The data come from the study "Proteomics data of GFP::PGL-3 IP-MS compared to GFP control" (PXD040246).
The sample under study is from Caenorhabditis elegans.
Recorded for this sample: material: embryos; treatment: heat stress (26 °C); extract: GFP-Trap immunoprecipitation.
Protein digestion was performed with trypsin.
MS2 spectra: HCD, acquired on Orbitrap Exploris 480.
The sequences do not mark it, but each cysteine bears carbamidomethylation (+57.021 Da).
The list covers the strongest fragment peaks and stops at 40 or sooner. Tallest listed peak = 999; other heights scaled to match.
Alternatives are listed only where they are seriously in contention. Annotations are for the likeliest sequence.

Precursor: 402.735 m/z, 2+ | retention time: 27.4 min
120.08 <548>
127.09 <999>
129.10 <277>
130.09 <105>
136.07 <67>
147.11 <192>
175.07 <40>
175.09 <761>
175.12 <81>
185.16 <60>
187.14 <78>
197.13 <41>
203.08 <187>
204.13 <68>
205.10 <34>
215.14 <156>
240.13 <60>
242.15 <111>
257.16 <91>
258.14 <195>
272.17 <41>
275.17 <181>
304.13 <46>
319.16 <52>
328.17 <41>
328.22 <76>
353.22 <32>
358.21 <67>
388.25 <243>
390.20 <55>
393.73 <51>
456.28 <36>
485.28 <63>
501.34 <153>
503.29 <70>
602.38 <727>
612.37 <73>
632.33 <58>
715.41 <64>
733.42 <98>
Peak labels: 129.10: y1-H2O, 130.09: y1-NH3, 147.11: y1, 175.09: a2, 187.14: int. TL-CO, 197.13: int. TL-H2O, 203.08: b2, 215.14: int. TL, 242.15: int. LQ, 257.16: y2-H2O, 258.14: y2-NH3, 275.17: y2, 304.13: b3, 328.22: int. TLL, 358.21: y6-H2O++, 388.25: y3, 393.73: prec-H2O++, 456.28: int. TLLQ, 501.34: y4, 602.38: y5, 715.41: y6-H2O, 733.42: y6
Best candidate: AMTLLQK 99%
Monoisotopic mass: 803.4575 Da
Intensity explained: 62%
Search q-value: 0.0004